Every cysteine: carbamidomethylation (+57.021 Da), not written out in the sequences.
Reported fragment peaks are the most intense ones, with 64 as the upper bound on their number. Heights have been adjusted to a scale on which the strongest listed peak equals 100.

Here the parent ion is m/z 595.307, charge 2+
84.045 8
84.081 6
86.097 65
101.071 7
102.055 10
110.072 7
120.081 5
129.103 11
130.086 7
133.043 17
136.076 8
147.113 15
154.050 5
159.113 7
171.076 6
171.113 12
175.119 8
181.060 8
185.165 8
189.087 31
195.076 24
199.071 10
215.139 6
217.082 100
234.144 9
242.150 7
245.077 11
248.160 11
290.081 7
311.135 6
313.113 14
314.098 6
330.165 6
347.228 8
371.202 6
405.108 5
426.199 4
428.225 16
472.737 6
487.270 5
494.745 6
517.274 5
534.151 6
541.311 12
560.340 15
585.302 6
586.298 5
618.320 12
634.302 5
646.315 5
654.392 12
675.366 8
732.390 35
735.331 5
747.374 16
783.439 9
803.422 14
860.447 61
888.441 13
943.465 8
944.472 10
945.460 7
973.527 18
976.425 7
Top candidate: SELGAGN(deam)GGVVTK, probability 99%
Matched intensity: 57% | Protein match: Dual specificity mitogen-activated protein kinase kinase 2 (MAP2K2, P36507) | Position in protein: 76-88 | Taxon: Homo sapiens | Measured neutral mass: 1188.599 Da | Order not fixed by the main ion series: S1-E2, G8-V10
Annotation:
84.05	imm E-H2O
84.08	imm K-NH3
86.10	imm L/I
102.06	imm E
129.10	y1-H2O
130.09	y1-NH3
147.11	y1
171.11	int LG
189.09	a2
199.07	b2-H2O
217.08	b2
242.15	int LGA
248.16	y2
330.17	b3
347.23	y3
487.27	y11++
560.34	y6
586.30	parent-H2O++
675.37	y7
732.39	y8
803.42	y9
860.45	y10
973.53	y11

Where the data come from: Sample species: Homo sapiens. Recorded for this sample: run type: fraction series; strain: Hep3B; material: cells; health: hepatocellular carcinoma; method: Q Exactive, data-dependent LC-MS/MS; fraction: fraction 17. The peptide ions were fragmented by HCD.